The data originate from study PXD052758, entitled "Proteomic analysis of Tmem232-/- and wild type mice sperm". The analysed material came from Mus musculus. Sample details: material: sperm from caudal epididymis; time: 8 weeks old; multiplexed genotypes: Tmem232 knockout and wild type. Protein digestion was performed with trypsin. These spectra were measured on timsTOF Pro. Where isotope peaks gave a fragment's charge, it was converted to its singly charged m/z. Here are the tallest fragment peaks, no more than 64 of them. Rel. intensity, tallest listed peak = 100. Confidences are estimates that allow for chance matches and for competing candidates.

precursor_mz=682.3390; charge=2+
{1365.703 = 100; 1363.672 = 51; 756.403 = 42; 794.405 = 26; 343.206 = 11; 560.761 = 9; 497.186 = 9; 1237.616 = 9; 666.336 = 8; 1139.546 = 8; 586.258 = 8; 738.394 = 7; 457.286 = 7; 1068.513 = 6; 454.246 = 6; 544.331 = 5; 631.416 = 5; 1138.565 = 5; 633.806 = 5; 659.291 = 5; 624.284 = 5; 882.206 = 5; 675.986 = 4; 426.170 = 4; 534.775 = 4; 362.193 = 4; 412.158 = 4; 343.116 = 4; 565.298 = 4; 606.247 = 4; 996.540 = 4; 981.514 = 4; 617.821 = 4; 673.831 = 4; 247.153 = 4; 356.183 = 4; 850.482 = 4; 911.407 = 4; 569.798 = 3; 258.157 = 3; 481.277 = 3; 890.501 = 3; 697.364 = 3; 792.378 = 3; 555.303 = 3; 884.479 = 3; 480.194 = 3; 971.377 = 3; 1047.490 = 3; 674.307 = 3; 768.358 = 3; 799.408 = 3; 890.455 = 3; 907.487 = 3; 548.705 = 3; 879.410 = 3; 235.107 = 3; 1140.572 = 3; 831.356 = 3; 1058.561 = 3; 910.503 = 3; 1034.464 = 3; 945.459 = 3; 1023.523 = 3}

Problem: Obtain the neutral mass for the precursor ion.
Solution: Computed: 1362.663 Da. Method: (m/z − 1.00728) × 2.

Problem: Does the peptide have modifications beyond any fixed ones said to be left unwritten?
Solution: Nope.

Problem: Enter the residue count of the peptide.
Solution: The peptide is 12 residues long.

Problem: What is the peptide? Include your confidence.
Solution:
- SFMNKPSDGRPK [98%]

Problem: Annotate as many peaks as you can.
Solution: {"235.107": "b2", "457.286": "y4", "480.194": "b4", "560.761": "b10++", "565.298": "y10++", "673.831": "precursor-NH3++", "738.394": "y7-H2O", "756.403": "y7", "792.378": "b7", "884.479": "y8", "981.514": "y9-NH3", "1363.672": "precursor"}

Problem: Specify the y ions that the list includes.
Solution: y4, y7, y8 and y10.

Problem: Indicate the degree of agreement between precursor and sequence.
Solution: The calculated value is m/z 682.3430, and the resulting error is -5.8 ppm.